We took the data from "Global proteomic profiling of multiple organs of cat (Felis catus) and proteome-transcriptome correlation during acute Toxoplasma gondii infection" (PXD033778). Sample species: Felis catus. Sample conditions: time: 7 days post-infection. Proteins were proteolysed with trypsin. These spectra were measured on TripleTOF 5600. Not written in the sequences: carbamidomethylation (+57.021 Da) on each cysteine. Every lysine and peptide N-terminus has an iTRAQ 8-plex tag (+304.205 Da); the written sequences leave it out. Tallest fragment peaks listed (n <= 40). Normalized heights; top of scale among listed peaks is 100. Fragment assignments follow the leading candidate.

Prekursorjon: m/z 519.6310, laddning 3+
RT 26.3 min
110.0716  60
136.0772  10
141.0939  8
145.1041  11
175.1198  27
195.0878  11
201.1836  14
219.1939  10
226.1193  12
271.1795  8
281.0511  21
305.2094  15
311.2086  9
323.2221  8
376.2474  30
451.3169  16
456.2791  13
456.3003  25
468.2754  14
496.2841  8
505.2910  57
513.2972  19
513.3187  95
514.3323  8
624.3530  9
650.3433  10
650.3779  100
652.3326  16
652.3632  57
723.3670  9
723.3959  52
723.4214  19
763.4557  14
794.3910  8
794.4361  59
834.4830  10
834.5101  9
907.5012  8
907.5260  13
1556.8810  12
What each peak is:
* 110.0716 = imm H
* 175.1198 = y1
* 195.0878 = internal HG
* 226.1193 = internal GPA
* 271.1795 = y2-NH3
* 376.2474 = b1
* 456.3003 = y4
* 496.2841 = y5-NH3
* 505.2910 = b2
* 513.3187 = y5
* 650.3779 = y6
* 652.3632 = b3
* 723.3959 = b4
* 763.4557 = y7
* 794.4361 = b5
* 834.4830 = y8
* 907.5260 = b6
* 1556.8810 = precursor
Rank 1: AEFAALHGPALR
Confidence: confident
Monoisotopic mass: 1555.8778 Da
Mass error: -4.2 ppm
Backbone bonds with an ion: 9 of 11
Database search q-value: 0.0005
Protein: Tubulin--tyrosine ligase-like protein 12 SET-like domain-containing protein (TTLL12, A0ABI7ZRJ5)
Protein's organism: Felis catus
Order not fixed by the main ion series: P9-L11